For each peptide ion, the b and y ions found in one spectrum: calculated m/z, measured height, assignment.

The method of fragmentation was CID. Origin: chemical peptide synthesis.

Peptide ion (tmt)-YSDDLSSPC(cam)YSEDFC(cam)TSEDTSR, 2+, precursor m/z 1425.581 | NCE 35
478.226, 5% <y4>
480.266, 4% <b2>
595.292, 38% <b3>
607.268, 2% <y5>
694.300, 6% <y6>
710.319, 85% <b4>
795.348, 12% <y7>
823.404, 21% <b5>
910.436, 24% <b6>
927.351, 2% <y15++>
955.379, 10% <y8>
970.867, 2% <y16++>
997.468, 32% <b7>
1014.383, 1% <y17++>
1070.925, 4% <y18++>
1094.520, 2% <b8>
1102.447, 100% <y9>
1185.952, 34% <y20++>
1217.474, 21% <y10>
1229.468, 1% <y21++>
1254.551, 11% <b9>
1346.516, 12% <y11>
1433.549, 6% <y12>
1504.646, 4% <b11>
1596.612, 8% <y13>
1633.689, 11% <b12>
1748.716, 53% <b13>
1756.642, 5% <y14>
1853.695, 54% <y15>
1895.784, 7% <b14>
1940.727, 18% <y16>

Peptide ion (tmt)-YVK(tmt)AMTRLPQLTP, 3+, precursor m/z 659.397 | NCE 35
217.118, 6% <y2>
412.753, 3% <y7++>
458.261, 6% <y4>
463.277, 6% <y8++>
526.322, 8% <b5++>
528.797, 25% <y9++>
555.314, 11% <y5>
564.316, 6% <y10++>
576.846, 22% <b6++>
668.398, 3% <y6>
711.439, 17% <b8++>
759.965, 3% <b9++>
792.479, 31% <y12++>
824.499, 39% <y7>
849.560, 14% <b3>
880.536, 58% <b11++>
925.547, 3% <y8>
931.060, 100% <b12++>

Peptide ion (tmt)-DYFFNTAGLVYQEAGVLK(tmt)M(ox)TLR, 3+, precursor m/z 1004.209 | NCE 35
345.197, 25% <b1>
508.260, 25% <b2>
536.286, 25% <y4>
655.329, 50% <b3>
802.397, 50% <b4>
916.440, 50% <b5>
1088.525, 25% <b7>
1145.547, 100% <b8>
1178.648, 25% <y19++>
1238.170, 50% <b18++>
1258.631, 50% <b9>
1333.714, 50% <y21++>
1357.699, 75% <b10>
1418.753, 25% <b21++>

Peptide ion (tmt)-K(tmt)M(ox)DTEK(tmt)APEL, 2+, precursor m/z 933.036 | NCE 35
358.197, 3% <y3>
429.234, 2% <y4>
587.428, 10% <b1>
718.923, 30% <b6++>
734.464, 2% <b2>
754.442, 100% <b7++>
786.492, 33% <y5>
849.490, 40% <b3>
867.489, 62% <b9++>
915.535, 36% <y6>
950.538, 1% <b4>
1016.583, 61% <y7>
1079.581, 13% <b5>
1131.609, 4% <y8>
1278.645, 4% <y9>
1436.839, 1% <b6>
1507.876, 3% <b7>

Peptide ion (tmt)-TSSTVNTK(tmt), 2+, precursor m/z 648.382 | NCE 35
331.218, 41% <b1>
376.276, 63% <y1>
418.250, 27% <b2>
477.323, 55% <y2>
505.282, 42% <b3>
591.366, 100% <y3>
606.330, 55% <b4>
690.435, 47% <y4>
705.398, 56% <b5>
791.482, 64% <y5>
819.441, 50% <b6>
878.514, 53% <y6>
920.489, 30% <b7>
965.547, 91% <y7>

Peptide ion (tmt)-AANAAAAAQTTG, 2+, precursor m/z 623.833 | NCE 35
278.135, 29% <y3>
301.207, 14% <b1>
372.244, 14% <b2>
406.193, 57% <y4>
477.230, 71% <y5>
486.287, 43% <b3>
548.267, 57% <y6>
557.324, 100% <b4>
619.305, 14% <y7>
699.399, 71% <b6>
770.436, 71% <b7>
841.473, 100% <b8>
875.422, 29% <y10>
969.531, 71% <b9>

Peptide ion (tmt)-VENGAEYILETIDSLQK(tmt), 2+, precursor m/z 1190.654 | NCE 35
376.276, 6% <y1>
458.281, 22% <b2>
504.334, 23% <y2>
572.324, 12% <b3>
617.418, 6% <y3>
629.346, 8% <b4>
694.914, 5% <y10++>
700.383, 11% <b5>
704.450, 100% <y4>
819.477, 21% <y5>
829.425, 25% <b6>
840.966, 6% <y12++>
876.485, 1% <y13++>
932.561, 13% <y6>
992.489, 55% <b7>
1033.609, 46% <y7>
1105.573, 54% <b8>
1162.652, 39% <y8>
1218.657, 32% <b9>
1275.736, 48% <y9>
1347.699, 38% <b10>
1388.820, 15% <y10>
1448.747, 8% <b11>
1551.883, 36% <y11>
1561.831, 2% <b12>
1676.858, 50% <b13>
1680.926, 8% <y12>
1751.963, 2% <y13>
1763.890, 1% <b14>
1808.984, 7% <y14>
1876.974, 6% <b15>
1923.027, 7% <y15>

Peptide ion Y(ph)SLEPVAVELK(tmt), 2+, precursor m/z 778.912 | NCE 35
331.069, 4% <b2>
376.276, 33% <y1>
444.153, 6% <b3>
489.360, 19% <y2>
492.818, 22% <y7++>
557.339, 4% <y8++>
573.196, 25% <b4>
613.882, 2% <y9++>
618.402, 42% <y3>
657.398, 2% <y10++>
670.248, 3% <b5>
717.471, 53% <y4>
769.317, 50% <b6>
788.508, 23% <y5>
840.354, 17% <b7>
887.576, 2% <y6>
939.422, 30% <b8>
984.629, 100% <y7>
1068.465, 10% <b9>
1113.672, 6% <y8>
1181.549, 12% <b10>

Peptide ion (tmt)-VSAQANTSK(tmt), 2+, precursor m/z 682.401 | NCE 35
329.239, 36% <b1>
375.221, 2% <y5++>
376.276, 21% <y1>
416.271, 25% <b2>
463.308, 25% <y2>
474.769, 1% <y7++>
487.308, 25% <b3>
518.285, 2% <y8++>
564.355, 25% <y3>
615.366, 48% <b4>
678.398, 2% <y4>
686.403, 5% <b5>
749.435, 42% <y5>
800.446, 17% <b6>
877.494, 28% <y6>
901.494, 12% <b7>
948.531, 31% <y7>
988.526, 12% <b8>
1035.563, 100% <y8>

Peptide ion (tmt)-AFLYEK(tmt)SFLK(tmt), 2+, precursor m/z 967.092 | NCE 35
301.207, 23% <b1>
376.276, 71% <y1>
448.276, 72% <b2>
489.360, 36% <y2>
540.863, 48% <y5++>
561.360, 74% <b3>
605.384, 22% <y6++>
605.865, 6% <b6++>
636.428, 35% <y3>
649.381, 19% <b7++>
686.916, 36% <y7++>
722.916, 34% <b8++>
723.460, 99% <y4>
724.423, 75% <b4>
743.458, 30% <y8++>
779.458, 54% <b9++>
816.992, 100% <y9++>
853.466, 78% <b5>
1080.718, 94% <y5>
1209.761, 71% <y6>
1210.724, 92% <b6>
1297.756, 27% <b7>
1372.824, 88% <y7>
1444.824, 38% <b8>
1485.908, 38% <y8>
1557.908, 67% <b9>
1632.977, 37% <y9>